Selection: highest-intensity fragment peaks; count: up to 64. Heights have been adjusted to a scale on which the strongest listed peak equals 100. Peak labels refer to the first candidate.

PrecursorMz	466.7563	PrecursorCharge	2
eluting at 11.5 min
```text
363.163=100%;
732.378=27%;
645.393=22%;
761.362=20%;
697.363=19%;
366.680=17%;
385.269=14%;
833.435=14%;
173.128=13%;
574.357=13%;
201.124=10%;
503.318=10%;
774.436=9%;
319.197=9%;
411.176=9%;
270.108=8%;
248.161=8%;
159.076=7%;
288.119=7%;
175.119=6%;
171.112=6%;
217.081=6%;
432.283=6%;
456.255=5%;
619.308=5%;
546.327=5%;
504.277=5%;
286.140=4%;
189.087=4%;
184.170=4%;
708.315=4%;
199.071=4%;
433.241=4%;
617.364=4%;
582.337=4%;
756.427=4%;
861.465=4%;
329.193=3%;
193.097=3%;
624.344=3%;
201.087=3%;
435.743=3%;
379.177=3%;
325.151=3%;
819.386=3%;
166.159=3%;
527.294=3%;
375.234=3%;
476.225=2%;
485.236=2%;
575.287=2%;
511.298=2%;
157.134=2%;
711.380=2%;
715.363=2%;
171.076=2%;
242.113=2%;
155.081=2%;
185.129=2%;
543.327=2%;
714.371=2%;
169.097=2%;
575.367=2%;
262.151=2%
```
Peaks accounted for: 159.076 [b2+]; 248.161 [y2+]; 270.108 [b3-H2O+]; 288.119 [b3+]; 319.197 [y3+]; 432.283 [y4+]; 503.318 [y5+]; 574.357 [y6+]; 645.393 [y7+]; 756.427 [y8-H2O+]; 774.436 [y8+]; 861.465 [y9+]
Ranking:
  ASEAAALATK (99%)
Mods: none; Elemental formula: C39H69N11O15; Calculated monoisotopic mass: 931.4975 Da; Matched intensity: 22%; Backbone bonds with an ion: 8 of 9; Stretches of unproven order: T9-K10

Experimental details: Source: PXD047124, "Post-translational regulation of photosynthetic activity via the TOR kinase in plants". Sample species: Nicotiana benthamiana. Sample details: material: leaf; treatment: biotin labelling; extract: streptavidin enrichment of biotinylated proteins. The peptides result from digestion with trypsin. The spectra come from Q Exactive, and fragmentation was by HCD.